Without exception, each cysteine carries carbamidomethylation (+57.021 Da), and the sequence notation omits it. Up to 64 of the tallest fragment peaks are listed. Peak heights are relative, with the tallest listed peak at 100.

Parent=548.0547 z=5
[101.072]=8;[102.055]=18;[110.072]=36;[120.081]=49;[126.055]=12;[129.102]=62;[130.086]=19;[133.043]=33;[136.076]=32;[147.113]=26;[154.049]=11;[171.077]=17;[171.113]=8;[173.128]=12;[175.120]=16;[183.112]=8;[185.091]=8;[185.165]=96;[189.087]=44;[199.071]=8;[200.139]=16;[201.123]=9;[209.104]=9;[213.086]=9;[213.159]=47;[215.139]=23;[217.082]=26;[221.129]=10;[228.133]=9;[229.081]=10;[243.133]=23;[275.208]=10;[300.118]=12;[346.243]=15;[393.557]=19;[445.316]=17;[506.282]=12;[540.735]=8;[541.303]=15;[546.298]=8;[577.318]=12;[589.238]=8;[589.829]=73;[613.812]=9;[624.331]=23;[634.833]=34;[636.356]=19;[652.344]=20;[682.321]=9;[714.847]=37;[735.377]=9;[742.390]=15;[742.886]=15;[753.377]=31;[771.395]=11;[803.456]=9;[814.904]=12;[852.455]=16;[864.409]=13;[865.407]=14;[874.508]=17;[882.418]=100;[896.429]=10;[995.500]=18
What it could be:
  SEMEM(ox)AHLYSLCDAAHAQTEVAKK (60%)
  SEM(ox)EMAHLYSLCDAAHAQTEVAKK (40%)
Positional isomers that this scan does not fully resolve.
Observed mass: 2735.237 Da
Fragment matches (best match):
[101.072]=8 (imm Q);[102.055]=18 (imm E);[110.072]=36 (imm H);[120.081]=49 (unassigned);[126.055]=12 (unassigned);[129.102]=62 (y1-H2O+);[130.086]=19 (y1-NH3+);[133.043]=33 (imm C(cam));[136.076]=32 (imm Y);[147.113]=26 (y1+);[154.049]=11 (unassigned);[171.077]=17 (unassigned);[171.113]=8 (unassigned);[173.128]=12 (unassigned);[175.120]=16 (unassigned);[183.112]=8 (unassigned);[185.091]=8 (unassigned);[185.165]=96 (unassigned);[189.087]=44 (a2+);[199.071]=8 (b2-H2O+);[200.139]=16 (unassigned);[201.123]=9 (unassigned);[209.104]=9 (unassigned);[213.086]=9 (unassigned);[213.159]=47 (unassigned);[215.139]=23 (unassigned);[217.082]=26 (b2+);[221.129]=10 (unassigned);[228.133]=9 (unassigned);[229.081]=10 (unassigned);[243.133]=23 (unassigned);[275.208]=10 (y2+);[300.118]=12 (unassigned);[346.243]=15 (y3+);[393.557]=19 (unassigned);[445.316]=17 (y4+);[506.282]=12 (y9++);[540.735]=8 (unassigned);[541.303]=15 (unassigned);[546.298]=8 (unassigned);[577.318]=12 (y11++);[589.238]=8 (b10-H2O++);[589.829]=73 (unassigned);[613.812]=9 (unassigned);[624.331]=23 (unassigned);[634.833]=34 (y12++);[636.356]=19 (unassigned);[652.344]=20 (unassigned);[682.321]=9 (unassigned);[714.847]=37 (y13++);[735.377]=9 (unassigned);[742.390]=15 (unassigned);[742.886]=15 (unassigned);[753.377]=31 (unassigned);[771.395]=11 (y14++);[803.456]=9 (y7+);[814.904]=12 (y15++);[852.455]=16 (unassigned);[864.409]=13 (unassigned);[865.407]=14 (unassigned);[874.508]=17 (y8+);[882.418]=100 (unassigned);[896.429]=10 (y16++);[995.500]=18 (unassigned)

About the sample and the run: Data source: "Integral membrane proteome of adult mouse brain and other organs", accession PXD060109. Material from Mus musculus was analysed. The protein sample was treated with trypsin for digestion.